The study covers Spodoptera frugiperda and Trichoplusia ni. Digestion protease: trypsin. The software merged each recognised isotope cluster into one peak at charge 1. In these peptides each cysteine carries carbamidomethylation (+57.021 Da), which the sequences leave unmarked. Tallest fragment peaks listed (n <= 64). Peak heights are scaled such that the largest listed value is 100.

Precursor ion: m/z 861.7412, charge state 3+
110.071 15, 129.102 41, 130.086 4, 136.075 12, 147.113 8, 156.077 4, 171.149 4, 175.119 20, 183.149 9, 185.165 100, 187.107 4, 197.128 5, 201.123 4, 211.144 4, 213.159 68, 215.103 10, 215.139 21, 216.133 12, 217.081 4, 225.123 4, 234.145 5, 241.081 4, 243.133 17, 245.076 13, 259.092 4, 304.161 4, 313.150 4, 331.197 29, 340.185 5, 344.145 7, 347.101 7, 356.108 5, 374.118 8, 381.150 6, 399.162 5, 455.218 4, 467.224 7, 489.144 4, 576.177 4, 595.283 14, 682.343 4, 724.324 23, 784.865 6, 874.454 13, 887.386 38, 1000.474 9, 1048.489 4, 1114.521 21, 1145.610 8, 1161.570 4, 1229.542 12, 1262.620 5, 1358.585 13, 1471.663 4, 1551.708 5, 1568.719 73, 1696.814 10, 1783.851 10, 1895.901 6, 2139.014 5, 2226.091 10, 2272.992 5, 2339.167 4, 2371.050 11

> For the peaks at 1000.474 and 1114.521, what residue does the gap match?
The interval measures 114.047 and matches asparagine (N), residue mass 114.043.

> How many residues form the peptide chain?
21 residues.

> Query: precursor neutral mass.
That works out to 2582.202 Da: (m/z − 1.00728) × 3.

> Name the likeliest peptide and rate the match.
LVVDEEN(+0.98)SKPIEDNLYEQYER
Confidence in the match: highly likely, 85%
Not ruled out: something else (less likely, 15%)

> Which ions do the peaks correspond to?
136.075,immonium Y
175.119,y1
183.149,int. PI-CO
185.165,a2
187.107,int. VD-CO
211.144,int. PI
213.159,b2
215.103,int. VD
215.139,int. IE-CO
216.133,int. SK
217.081,int. DE-CO
225.123,int. IE-H2O
241.081,int. EE-H2O
243.133,int. IE
245.076,int. DE
259.092,int. EE
304.161,y2
340.185,int. PIE
344.145,int. VDE
356.108,int. DEE-H2O
374.118,int. DEE
467.224,y3
489.144,int. DEEN(+0.98)
595.283,y4
682.343,int. PIEDNL
724.324,y5
784.865,y12++
1000.474,y7
1114.521,y8
1229.542,y9
1358.585,y10
1471.663,y11
1568.719,y12
1696.814,b15
1783.851,y14
2371.050,y19

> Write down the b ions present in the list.
b2 and b15.

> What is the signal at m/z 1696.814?
m/z 1696.814 corresponds to b15, i.e. the first 15 residues (LVVDEENSKPIEDNL), charge 1+.

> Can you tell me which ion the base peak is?
That peak, m/z 185.165, is a2: the first 2 residues (LV), charge 1+, minus CO.